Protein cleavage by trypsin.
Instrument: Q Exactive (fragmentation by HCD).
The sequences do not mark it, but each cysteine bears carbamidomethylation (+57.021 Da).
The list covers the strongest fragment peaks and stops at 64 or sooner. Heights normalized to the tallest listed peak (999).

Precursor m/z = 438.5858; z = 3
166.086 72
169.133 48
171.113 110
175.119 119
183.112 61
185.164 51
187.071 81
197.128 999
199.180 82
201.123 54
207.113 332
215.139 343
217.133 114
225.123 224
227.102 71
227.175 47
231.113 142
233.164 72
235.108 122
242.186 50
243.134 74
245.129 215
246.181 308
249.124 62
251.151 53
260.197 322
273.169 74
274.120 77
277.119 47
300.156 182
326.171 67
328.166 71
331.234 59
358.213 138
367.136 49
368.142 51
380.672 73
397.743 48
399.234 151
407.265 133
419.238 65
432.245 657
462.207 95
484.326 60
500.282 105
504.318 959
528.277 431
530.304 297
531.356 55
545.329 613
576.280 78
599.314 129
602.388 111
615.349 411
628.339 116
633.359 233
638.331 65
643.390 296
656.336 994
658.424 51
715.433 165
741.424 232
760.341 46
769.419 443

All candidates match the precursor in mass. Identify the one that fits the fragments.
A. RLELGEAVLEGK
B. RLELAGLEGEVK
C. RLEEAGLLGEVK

C - RLEEAGLLGEVK.

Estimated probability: 0.99
Matched peaks:
y2 246.181
y4 432.245
y5 545.329
y5(2+) 273.169
y7 715.433
b3 399.234
b4 528.277
b5 599.314
b6 656.336
b7 769.419
b6-18 638.331
a4 500.282
a6 628.339
a7 741.424
internal LGE 300.156